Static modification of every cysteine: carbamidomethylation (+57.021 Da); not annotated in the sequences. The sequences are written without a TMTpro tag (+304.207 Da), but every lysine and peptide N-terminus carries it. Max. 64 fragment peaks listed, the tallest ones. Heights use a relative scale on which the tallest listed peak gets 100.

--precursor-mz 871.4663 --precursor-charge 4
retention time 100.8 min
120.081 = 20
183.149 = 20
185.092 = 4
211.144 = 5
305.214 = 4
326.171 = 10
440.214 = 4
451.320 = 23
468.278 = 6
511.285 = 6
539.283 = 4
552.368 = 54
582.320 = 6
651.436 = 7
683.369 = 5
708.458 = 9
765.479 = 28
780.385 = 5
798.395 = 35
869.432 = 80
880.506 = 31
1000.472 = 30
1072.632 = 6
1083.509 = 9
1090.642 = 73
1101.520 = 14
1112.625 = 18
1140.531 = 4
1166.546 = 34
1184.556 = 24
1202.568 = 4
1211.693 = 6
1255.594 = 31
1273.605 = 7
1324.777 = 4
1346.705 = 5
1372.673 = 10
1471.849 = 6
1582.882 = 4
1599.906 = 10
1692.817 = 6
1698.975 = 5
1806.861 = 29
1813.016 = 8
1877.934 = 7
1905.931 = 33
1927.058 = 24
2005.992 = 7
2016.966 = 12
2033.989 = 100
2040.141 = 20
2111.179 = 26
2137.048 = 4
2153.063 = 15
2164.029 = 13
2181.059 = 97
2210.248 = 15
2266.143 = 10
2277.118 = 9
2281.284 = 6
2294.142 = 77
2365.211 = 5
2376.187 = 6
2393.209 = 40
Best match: unknown

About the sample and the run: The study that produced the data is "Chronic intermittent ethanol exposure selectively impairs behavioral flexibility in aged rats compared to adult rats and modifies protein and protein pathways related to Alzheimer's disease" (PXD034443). Sample: Rattus norvegicus. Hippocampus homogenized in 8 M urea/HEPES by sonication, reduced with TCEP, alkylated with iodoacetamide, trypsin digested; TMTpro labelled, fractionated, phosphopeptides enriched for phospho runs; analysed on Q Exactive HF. Proteins were proteolysed with trypsin. Instrument = Q Exactive HF.